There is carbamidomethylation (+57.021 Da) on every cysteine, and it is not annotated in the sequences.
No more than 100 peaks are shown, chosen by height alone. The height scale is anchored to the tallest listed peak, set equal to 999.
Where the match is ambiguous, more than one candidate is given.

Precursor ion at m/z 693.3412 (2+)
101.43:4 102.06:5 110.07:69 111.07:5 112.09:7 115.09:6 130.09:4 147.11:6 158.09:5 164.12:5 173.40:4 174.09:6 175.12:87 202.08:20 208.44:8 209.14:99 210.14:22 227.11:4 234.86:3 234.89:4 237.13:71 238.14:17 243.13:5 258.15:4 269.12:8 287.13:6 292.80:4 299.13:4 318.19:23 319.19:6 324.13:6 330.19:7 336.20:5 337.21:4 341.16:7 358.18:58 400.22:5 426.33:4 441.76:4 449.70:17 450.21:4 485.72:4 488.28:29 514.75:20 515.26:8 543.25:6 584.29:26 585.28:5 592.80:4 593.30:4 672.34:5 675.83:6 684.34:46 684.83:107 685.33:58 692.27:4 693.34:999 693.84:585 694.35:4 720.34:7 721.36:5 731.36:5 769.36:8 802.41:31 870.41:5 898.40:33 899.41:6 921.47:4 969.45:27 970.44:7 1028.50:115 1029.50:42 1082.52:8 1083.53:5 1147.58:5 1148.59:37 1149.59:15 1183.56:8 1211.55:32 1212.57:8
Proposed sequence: NSRPEANEALER (0.99)
Share of listed intensity explained: 82%
Protein: Chloride intracellular channel protein 4 (CLIC4, Q9Y696)
Position in protein: 131-142
Species: Homo sapiens
Measured neutral mass: 1384.668 Da
Annotated peaks:
102.06	immonium E
112.09	immonium R-NH3
158.09	y1-NH3
174.09	a2
175.12	y1
202.08	b2
243.13	int LE
287.13	y2-NH3
330.19	a3
341.16	b3-NH3
358.18	b3
400.22	y3-NH3
449.70	b8++
488.28	y4
514.75	y9++
515.26	y9++ 13C
584.29	b5
592.80	y10++
593.30	y10++ 13C
684.34	precursor-H2O++
684.83	precursor-NH3++
685.33	precursor-NH3++ 13C
693.34	precursor++
693.84	precursor++ 13C
731.36	y6
769.36	b7
802.41	y7
870.41	a8
898.40	b8
899.41	b8 13C
969.45	b9
1028.50	y9
1029.50	y9 13C
1082.52	b10
1083.53	b10 13C
1183.56	a11
1211.55	b11

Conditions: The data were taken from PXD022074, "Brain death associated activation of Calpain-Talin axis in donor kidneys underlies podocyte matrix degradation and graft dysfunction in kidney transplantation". Species of origin: Homo sapiens. The sample: run type: fraction series; material: kidney cortex biopsy, pooled; fraction: gel slice 20. Enzyme used for proteolysis: trypsin. Measured on Q Exactive HF.